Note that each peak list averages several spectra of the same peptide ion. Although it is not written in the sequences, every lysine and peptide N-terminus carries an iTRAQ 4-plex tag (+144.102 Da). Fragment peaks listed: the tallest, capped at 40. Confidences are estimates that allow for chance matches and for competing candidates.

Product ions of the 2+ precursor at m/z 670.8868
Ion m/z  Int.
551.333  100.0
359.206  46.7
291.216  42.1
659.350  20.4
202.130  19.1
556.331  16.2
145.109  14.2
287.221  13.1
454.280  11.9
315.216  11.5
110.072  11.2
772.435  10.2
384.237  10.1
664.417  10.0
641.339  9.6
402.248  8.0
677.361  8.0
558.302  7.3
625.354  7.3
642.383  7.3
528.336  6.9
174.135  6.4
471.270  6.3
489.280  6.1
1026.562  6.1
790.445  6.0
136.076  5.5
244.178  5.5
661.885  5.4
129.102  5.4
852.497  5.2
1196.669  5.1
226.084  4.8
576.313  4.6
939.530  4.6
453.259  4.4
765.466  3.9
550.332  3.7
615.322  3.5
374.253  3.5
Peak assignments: Imm-Y = 136.076, whole tag = 145.109, a1 = 174.135, b1 = 202.130, a2 = 287.221, y1 = 291.216, b2 = 315.216, a3 = 374.253, b3-H2O = 384.237, b3 = 402.248, y2 = 454.280, b4-H2O = 471.270, b4 = 489.280, y3 = 551.333, b5-H2O = 558.302, b5 = 576.313, b6-H2O = 659.350, parent-H2O++ = 661.885, y4 = 664.417, b6 = 677.361, y5 = 765.466, b7-H2O = 772.435, b7 = 790.445, y6 = 852.497, y7 = 939.530, y8 = 1026.562
Likeliest peptide: GISSSTLPYK - 99%
Modifications: only the fixed ones | Matched intensity: 72%

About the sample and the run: The specimen is from Plasmodium falciparum. Fragmentation method: HCD.